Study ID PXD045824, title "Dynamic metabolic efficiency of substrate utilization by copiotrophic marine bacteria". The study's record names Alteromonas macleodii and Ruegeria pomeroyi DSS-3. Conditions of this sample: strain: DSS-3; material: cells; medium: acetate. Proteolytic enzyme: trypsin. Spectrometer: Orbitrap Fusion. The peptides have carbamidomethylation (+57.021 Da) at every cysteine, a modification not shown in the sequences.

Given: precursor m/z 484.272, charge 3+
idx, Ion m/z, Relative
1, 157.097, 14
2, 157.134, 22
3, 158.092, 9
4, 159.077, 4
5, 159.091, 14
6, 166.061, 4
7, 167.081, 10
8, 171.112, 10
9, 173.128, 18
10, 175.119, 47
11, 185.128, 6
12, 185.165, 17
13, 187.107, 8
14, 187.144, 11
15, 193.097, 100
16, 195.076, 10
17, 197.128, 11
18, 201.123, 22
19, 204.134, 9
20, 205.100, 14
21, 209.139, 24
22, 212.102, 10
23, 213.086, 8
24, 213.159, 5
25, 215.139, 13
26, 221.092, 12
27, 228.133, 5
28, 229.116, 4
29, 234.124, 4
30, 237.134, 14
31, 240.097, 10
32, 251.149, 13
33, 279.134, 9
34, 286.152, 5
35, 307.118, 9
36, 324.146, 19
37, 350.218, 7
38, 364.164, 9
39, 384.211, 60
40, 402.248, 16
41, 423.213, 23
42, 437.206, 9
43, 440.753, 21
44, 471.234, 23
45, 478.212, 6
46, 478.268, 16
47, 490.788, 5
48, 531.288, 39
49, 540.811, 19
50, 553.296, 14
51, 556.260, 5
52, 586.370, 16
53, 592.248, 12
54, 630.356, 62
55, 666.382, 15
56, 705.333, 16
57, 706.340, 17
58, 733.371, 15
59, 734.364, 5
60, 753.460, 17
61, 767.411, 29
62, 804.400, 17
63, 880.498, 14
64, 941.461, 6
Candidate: QELTVLHVEVQR
Conf.: 99%
PTMs: none; Chemical formula: C63H107N19O20; Calculated mass: 1449.7940 Da; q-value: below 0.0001; Source protein: Cell division coordinator CpoB (cpoB, Q5LNU6); Protein positions: 31-42; Precursor neutral mass: 1449.794 Da; Order taken from the database: Q1-L3, T4-V5, V10-Q11
Fragment ions: 175.119 is y1+ | 402.248 is y3+ | 531.288 is y4+ | 630.356 is y5+ | 767.411 is y6+ | 384.211 is y6++ | 880.498 is y7+ | 440.753 is y7++ | 540.811 is y9++ | 158.092 is y1-NH3+ | 286.152 is y2-NH3+ | 240.097 is b2-H2O+ | 553.296 is b5-H2O+ | 666.382 is b6-H2O+ | 478.268 is p-H2O+++ | 350.218 is int VLH
Probable second peptide in the scan: GYVWHVLNNCGK (3+, m/z 482.90): 204.134 is y2+ | 221.092 is b2+ | 364.164 is y3+ | 592.248 is y5+ | 705.333 is y6+ | 804.400 is y7+ | 941.461 is y8+